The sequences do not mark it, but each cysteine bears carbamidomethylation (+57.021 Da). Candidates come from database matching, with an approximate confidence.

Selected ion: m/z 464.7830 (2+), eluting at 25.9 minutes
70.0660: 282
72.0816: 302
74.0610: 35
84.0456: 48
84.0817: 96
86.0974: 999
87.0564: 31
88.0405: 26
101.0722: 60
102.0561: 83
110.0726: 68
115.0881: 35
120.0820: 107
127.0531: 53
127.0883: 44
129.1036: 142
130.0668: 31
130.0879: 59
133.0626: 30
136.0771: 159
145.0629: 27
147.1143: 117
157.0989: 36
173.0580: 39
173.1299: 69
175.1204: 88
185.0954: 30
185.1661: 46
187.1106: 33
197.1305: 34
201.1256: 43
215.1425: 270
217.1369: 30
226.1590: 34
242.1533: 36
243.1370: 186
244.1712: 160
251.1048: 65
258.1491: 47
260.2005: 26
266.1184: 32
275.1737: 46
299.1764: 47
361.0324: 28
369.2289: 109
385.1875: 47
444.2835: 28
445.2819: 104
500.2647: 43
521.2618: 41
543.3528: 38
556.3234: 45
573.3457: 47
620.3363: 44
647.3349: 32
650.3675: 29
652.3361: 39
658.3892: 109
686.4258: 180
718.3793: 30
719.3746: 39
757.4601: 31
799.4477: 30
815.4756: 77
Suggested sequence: LELQGLQK
Confidence: 99%
Not ruled out: none
Modified residues: none | Molecular formula: C41H73N11O13 | Monoisotopic mass: 927.5389 Da | Share of listed intensity explained: 48% | Bond coverage: 6 of 7 | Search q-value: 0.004 | Protein: Neutral alpha-glucosidase AB (GANAB, Q14697) | Position in protein: 89-96 | Protein's organism: Homo sapiens | Measured neutral mass: 927.551 Da | Termini: one end was not made by the enzyme | Order taken from the database: G5-L6
Identified fragments:
- imm L/I, 86.0974
- a2, 215.1425
- b2, 243.1370
- y6, 686.4258
- y1-H2O, 129.1036
- y1, 147.1143
- y4, 445.2819
- imm K-NH3, 84.0817
- imm E, 102.0561
- y7, 815.4756
- imm Q, 101.0722
- y1-NH3, 130.0879
- imm E-H2O, 84.0456
- y5, 573.3457
- internal-LQG, 299.1764
- y2-NH3, 258.1491
- y2, 275.1737

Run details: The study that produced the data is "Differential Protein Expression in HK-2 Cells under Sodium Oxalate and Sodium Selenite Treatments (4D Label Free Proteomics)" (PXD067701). Source organism: Homo sapiens. Recorded for this sample: strain: HK-2; material: cells. Proteins were proteolysed with trypsin. Mass spectrometer: Q Exactive. Fragmentation method: HCD.